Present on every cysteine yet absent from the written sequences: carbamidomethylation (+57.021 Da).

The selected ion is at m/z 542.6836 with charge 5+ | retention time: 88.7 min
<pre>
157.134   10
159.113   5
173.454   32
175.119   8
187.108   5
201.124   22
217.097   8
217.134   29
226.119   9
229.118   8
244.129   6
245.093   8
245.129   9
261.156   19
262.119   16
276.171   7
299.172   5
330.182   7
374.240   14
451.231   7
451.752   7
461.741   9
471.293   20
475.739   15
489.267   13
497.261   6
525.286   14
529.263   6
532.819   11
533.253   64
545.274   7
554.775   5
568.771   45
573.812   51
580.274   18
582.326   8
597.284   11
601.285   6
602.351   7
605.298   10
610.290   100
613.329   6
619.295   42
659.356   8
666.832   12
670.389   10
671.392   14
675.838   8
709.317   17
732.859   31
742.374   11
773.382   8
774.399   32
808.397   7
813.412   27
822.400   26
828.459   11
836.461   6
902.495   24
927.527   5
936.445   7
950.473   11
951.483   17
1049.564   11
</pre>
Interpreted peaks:
m/z 261.156: y2 +NK
m/z 374.240: y3 +L
m/z 489.267: y4 +D
m/z 602.351: y5 +I
m/z 774.399: y7 +GD
m/z 902.495: y8 +K
m/z 451.752: y8++
m/z 1049.564: y9 +F
m/z 525.286: y9++
m/z 573.812: y10++ +P
m/z 229.118: b2 +DI
m/z 613.329: b5 +IRD
m/z 742.374: b6 +E
m/z 813.412: b7 +A
m/z 950.473: b8 +H
m/z 475.739: b8++
m/z 533.253: b9++ +D
m/z 568.771: b10++ +A
m/z 619.295: b11++ +T
m/z 675.838: b12++ +L
m/z 732.859: b13++ +N
m/z 244.129: y2-NH3
m/z 610.290: b11-H2O++
m/z 666.832: b12-H2O++
m/z 773.382: b14-H2O++
m/z 822.400: b15-NH3++
m/z 201.124: a2
m/z 217.134: internal PF-CO
m/z 245.129: internal PF
m/z 276.171: internal FK
m/z 545.274: internal PFKGD
Putative peptide: DIIRDEAHDATLNVPFKGDIDLNK (almost certain)
Modifications: none | Elemental formula: C118H189N33O40 | Precursor error: +1.7 ppm | Explained intensity: 67% | Cleavages seen: 18 of 23 | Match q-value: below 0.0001 | Species: Fusobacterium nucleatum | Precursor neutral mass: 2708.382 Da
Probably co-isolated: FNLEEFER (2+), giving y1 175.119, b2 262.119, y3 451.231, y4 580.274, y5 709.317, y7 936.445

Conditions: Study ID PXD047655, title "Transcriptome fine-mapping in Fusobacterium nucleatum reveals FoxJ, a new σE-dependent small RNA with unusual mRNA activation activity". Species of origin: Fusobacterium nucleatum subsp. nucleatum ATCC 23726. Experimental condition: strain: ATCC 23726; material: cells; genome: NZ_CP028109.1. Enzymatic digestion was performed using trypsin. Run on Orbitrap Fusion, fragmented with HCD.